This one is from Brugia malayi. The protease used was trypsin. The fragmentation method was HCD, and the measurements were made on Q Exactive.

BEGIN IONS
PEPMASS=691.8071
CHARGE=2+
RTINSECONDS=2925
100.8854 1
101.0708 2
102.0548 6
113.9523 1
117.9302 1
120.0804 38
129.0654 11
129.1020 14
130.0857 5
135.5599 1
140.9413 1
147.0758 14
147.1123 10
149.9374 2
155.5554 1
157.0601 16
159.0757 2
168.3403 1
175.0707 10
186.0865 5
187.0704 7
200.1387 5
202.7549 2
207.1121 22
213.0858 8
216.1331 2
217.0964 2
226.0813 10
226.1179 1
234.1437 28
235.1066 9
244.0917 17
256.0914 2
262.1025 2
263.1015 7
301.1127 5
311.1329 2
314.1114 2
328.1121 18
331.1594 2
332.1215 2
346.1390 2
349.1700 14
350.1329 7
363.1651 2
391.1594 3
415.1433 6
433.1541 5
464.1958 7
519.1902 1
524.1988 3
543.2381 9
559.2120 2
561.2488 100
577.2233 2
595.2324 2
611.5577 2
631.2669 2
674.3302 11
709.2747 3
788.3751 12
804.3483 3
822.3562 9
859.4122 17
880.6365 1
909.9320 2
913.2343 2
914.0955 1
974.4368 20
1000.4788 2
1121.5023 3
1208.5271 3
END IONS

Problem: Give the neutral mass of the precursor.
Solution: A neutral mass of 1381.600 Da follows from (m/z − 1.00728) × 2.

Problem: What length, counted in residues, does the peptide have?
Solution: Number of residues: 13.

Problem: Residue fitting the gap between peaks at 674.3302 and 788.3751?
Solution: The step is 114.0449; asparagine (N) has residue mass 114.0429 and matches it.

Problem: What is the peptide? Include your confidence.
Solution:
  SSSFDANIPDDSK (0.99)

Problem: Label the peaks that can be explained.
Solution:
mz,ion
147.1123,y1
234.1437,y2
349.1700,y3
464.1958,y4
561.2488,y5
674.3302,y6
788.3751,y7
859.4122,y8
974.4368,y9
1121.5023,y10
1208.5271,y11
175.0707,b2
262.1025,b3
524.1988,b5
595.2324,b6
709.2747,b7
822.3562,b8
129.1020,y1-H2O
130.0857,y1-NH3
216.1331,y2-H2O
331.1594,y3-H2O
543.2381,y5-H2O
157.0601,b2-H2O
244.0917,b3-H2O
391.1594,b4-H2O
577.2233,b6-H2O
804.3483,b8-H2O
147.0758,a2
159.0757,int(DA-CO)
186.0865,int(AN)
187.0704,int(DA)
207.1121,int(SF-CO)
213.0858,int(PD)
217.0964,int(SF-H2O)
235.1066,int(SF)
263.1015,int(FD)
301.1127,int(DAN)
328.1121,int(PDD)
332.1215,int(SFD-H2O)
350.1329,int(SFD)
415.1433,int(PDDS)
120.0804,immonium F

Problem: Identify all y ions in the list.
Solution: y1, y2, y3, y4, y5, y6, y7, y8, y9, y10 and y11.

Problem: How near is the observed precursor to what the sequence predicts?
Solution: Computed m/z 691.8072, giving -0.1 ppm error.